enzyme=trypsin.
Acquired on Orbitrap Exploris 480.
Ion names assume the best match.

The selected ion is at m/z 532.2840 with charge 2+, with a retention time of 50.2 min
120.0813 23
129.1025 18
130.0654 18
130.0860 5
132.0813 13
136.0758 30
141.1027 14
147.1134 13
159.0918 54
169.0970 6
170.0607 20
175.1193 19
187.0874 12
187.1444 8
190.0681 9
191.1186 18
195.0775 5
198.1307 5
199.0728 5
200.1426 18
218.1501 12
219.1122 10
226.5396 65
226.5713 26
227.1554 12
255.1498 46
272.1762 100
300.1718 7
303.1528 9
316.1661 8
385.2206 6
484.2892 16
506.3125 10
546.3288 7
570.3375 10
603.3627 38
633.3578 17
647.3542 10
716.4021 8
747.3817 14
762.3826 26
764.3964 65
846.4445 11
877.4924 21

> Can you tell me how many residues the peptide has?
9 residues long.

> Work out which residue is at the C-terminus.
Lysine, K.

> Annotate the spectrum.
147.1134 y1 +K, 218.1501 y2 +A, 546.3288 y5 +SQL, 633.3578 y6 +S, 764.3964 y7 +M, 877.4924 y8 +I, 300.1718 b2 +WI, 129.1025 y1-H2O, 130.0860 y1-NH3, 747.3817 y7-NH3, 272.1762 a2, 159.0918 W immonium

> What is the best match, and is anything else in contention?
WIMSSQLAK (near certain)
Likely interfering peptide: RVEVYDTQPAFLR (3+), giving 175.1193 y1, 385.2206 b3, 484.2892 b4, 506.3125 y4, 603.3627 y5, 647.3542 b5, 762.3826 b6